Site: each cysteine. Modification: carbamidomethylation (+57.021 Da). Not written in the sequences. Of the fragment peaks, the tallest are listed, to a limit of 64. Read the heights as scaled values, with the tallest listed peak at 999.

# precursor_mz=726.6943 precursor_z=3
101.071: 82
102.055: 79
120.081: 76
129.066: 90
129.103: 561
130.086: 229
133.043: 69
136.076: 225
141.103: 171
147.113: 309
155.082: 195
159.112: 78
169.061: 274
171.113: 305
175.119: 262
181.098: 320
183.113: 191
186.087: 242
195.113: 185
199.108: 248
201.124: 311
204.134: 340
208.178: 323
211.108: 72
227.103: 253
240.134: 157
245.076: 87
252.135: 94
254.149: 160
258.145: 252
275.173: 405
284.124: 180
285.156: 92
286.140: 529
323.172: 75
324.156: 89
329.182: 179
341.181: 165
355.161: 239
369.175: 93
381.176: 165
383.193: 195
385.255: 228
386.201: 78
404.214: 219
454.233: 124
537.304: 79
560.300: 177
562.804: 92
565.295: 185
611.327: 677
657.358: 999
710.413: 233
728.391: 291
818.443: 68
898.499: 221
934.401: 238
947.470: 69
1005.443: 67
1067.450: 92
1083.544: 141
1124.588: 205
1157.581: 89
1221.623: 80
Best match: GQGGGDSISPTPPEGLAPGVEAGK
Certainty: highly likely, 90%
PTMs: none
Elemental formula: C92H148N26O35
Intensity explained: 57%
Matched peaks:
101.071: 82 "immonium Q"
102.055: 79 "immonium E"
120.081: 76 "none"
129.066: 90 "none"
129.103: 561 "y1-H2O"
130.086: 229 "y1-NH3"
133.043: 69 "none"
136.076: 225 "none"
141.103: 171 "none"
147.113: 309 "y1"
155.082: 195 "none"
159.112: 78 "none"
169.061: 274 "b2-NH3"
171.113: 305 "none"
175.119: 262 "none"
181.098: 320 "none"
183.113: 191 "none"
186.087: 242 "b2"
195.113: 185 "none"
199.108: 248 "none"
201.124: 311 "none"
204.134: 340 "y2"
208.178: 323 "none"
211.108: 72 "none"
227.103: 253 "none"
240.134: 157 "none"
245.076: 87 "none"
252.135: 94 "none"
254.149: 160 "PGV internal"
258.145: 252 "y3-NH3"
275.173: 405 "y3"
284.124: 180 "PEG internal"
285.156: 92 "none"
286.140: 529 "SPT internal"
323.172: 75 "none"
324.156: 89 "PPE internal"
329.182: 179 "y7^2"
341.181: 165 "none"
355.161: 239 "none"
369.175: 93 "none"
381.176: 165 "PPEG internal"
383.193: 195 "SPTP internal"
385.255: 228 "none"
386.201: 78 "y4-H2O"
404.214: 219 "y4"
454.233: 124 "PGVEA internal"
537.304: 79 "none"
560.300: 177 "y6"
562.804: 92 "y12^2"
565.295: 185 "PPEGLA internal"
611.327: 677 "y13^2"
657.358: 999 "y7"
710.413: 233 "none"
728.391: 291 "y8"
818.443: 68 "none"
898.499: 221 "y10"
934.401: 238 "none"
947.470: 69 "none"
1005.443: 67 "none"
1067.450: 92 "none"
1083.544: 141 "none"
1124.588: 205 "y12"
1157.581: 89 "none"
1221.623: 80 "none"

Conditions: Sample organism: Felis catus. Experimental condition: material: brain tissue; health: healthy. The protease used was trypsin. Recorded with HCD fragmentation (instrument: Q Exactive HF).